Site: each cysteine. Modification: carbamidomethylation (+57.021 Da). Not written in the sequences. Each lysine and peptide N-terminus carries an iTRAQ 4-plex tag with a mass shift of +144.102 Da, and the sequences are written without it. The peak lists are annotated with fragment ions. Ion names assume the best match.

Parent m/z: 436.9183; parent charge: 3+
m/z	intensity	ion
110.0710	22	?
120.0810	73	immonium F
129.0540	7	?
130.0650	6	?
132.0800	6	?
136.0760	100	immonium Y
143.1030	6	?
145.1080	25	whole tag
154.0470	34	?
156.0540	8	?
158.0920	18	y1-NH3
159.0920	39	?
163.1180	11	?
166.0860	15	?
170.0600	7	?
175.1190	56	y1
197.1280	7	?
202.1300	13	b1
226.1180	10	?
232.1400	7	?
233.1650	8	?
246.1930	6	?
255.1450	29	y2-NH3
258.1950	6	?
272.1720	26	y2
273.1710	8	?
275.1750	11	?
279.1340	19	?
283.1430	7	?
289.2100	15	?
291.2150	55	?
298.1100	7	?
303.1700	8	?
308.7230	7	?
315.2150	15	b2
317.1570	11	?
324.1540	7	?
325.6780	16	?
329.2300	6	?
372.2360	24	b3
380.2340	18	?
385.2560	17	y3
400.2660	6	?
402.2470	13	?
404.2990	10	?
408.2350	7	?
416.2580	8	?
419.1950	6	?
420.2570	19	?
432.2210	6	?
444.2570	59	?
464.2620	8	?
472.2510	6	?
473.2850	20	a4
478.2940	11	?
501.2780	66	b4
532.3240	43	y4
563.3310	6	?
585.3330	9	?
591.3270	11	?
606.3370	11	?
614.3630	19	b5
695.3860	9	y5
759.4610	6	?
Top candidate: GLGELYFLPR (confidence 99%)
Molecular formula: C60[13C]3H97N14[15N]O15 | Monoisotopic mass: 1307.7360 Da | Precursor mass error: -2.2 ppm | Explained intensity: 48% | Cleavages seen: 9 of 9 | Protein match: Methionine--tRNA ligase, mitochondrial (Mars2, Q499X9) | Stretches of unproven order: none

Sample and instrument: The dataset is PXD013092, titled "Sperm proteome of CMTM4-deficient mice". Sample: Mus musculus. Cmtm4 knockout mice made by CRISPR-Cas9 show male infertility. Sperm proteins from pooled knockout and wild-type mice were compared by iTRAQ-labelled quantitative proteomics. Conditions of this sample: material: sperm; itraq mix: Cmtm4 knockout and wild type. The proteins had been digested by trypsin. The experiment used Q Exactive as its mass spectrometer.